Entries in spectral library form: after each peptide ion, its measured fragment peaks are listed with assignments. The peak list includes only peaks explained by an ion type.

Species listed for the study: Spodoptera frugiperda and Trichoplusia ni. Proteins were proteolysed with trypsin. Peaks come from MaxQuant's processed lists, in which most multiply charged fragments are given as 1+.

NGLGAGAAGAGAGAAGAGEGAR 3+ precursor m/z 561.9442
129.065 <6> "internal GA" / 172.072 <5> "b2" / 175.119 <5> "y1" / 186.086 <4> "internal GAG" / 200.102 <3> "internal AGA" / 285.156 <15> "b3"
303.178 <5> "y3" / 413.213 <4> "b5" / 489.241 <37> "y5" / 524.246 <4> "b7-NH3" / 560.279 <17> "y6" / 617.300 <100> "y7"
688.340 <51> "y8" / 797.394 <14> "b11" / 816.398 <48> "y10" / 925.451 <12> "b13" / 944.457 <11> "y12" / 1072.523 <4> "y14"
Confidence: 0.99